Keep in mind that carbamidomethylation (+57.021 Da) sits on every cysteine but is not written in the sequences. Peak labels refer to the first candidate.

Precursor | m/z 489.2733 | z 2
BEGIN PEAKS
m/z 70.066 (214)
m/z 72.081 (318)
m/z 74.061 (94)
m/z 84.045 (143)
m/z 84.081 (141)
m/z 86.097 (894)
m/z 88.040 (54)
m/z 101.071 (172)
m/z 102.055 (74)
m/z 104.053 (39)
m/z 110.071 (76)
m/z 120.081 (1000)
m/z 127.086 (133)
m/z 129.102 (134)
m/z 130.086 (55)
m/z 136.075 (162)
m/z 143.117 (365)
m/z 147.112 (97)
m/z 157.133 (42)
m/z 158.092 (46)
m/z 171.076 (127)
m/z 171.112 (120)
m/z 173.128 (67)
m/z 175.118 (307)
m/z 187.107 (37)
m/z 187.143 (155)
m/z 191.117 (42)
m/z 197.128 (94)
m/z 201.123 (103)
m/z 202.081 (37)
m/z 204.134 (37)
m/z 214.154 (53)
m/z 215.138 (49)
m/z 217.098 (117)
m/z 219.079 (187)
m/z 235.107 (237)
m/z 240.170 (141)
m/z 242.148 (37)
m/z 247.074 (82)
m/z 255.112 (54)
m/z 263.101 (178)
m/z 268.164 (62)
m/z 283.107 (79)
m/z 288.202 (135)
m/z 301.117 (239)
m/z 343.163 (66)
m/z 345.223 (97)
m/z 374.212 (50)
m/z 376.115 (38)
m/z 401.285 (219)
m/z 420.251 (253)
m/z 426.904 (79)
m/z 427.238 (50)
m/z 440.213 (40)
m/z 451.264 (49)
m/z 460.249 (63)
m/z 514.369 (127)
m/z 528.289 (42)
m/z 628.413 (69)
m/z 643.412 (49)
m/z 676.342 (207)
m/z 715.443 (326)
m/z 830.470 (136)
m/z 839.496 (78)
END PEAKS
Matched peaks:
175.118	y1 +R
288.202	y2 +I
401.285	y3 +L
514.369	y4 +I
628.413	y5 +N
715.443	y6 +S
830.470	y7 +D
263.101	b2 +FD
158.092	y1-NH3
235.107	a2
202.081	internal SN
86.097	immonium L/I
88.040	immonium D
120.081	immonium F
Candidate sequences:
* FDSNILIR - secure
Modified residues: none
Chemical formula: C44H72N12O13
Calculated mass: 976.5342 Da
Mass error: -2.2 ppm
Explained intensity: 42%
Backbone bonds with an ion: 7 of 7
Order not shown by the fragments: none

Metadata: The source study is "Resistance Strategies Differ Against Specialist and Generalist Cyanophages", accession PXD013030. Sample conditions: organism: Synechococcus; treatment: cyanophage infection. The digest was prepared with trypsin. Peptides were fragmented with HCD and the spectra were recorded on Q Exactive.